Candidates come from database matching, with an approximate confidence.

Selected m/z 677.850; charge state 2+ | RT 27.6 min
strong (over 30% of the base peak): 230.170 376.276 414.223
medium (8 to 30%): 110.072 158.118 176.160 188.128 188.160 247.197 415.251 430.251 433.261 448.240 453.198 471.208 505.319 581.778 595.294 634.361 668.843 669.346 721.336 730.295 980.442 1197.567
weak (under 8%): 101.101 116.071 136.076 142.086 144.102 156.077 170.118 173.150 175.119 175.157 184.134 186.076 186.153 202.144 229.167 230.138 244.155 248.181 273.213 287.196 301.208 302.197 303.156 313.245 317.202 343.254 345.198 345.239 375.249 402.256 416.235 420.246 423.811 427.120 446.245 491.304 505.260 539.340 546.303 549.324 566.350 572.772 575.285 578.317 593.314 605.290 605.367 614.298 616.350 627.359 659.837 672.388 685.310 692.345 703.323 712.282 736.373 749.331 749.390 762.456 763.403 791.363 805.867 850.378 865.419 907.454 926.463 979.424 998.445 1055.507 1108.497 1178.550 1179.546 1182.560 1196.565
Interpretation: (tmt)-SQM(ox)EEEK(tmt) (98%)
Mods: a TMT 6/10/11-plex tag on the N-terminus, oxidation on M3 and a TMT 6/10/11-plex tag on K7; Monoisotopic mass: 1353.6852 Da; Matched intensity: 35%; Order not fixed by the main ion series: Q2-M3
Assignments: 230.170: intact tag; 317.202: b_1; 376.276: y_1; 505.319: y_2; 616.350: y_3-H2O; 634.361: y_3; 668.843: parent-H2O(2+); 669.346: parent-H2O(2+) M+1; 703.323: b_4-H2O; 721.336: b_4; 763.403: y_4; 850.378: b_5; 979.424: b_6

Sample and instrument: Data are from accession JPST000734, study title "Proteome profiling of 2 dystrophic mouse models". This sample is of Mus musculus origin. Conditions of this sample: strain: C57BL/6 background; material: tibialis anterior muscle; health: mixed: healthy and Duchenne muscular dystrophy models; time: 80 weeks of age; multiplexed genotypes: wild type, mdx, mdx52 (3 mice each); fraction: IEF fraction 29. The digesting enzyme was trypsin. Setup: Q Exactive, HCD.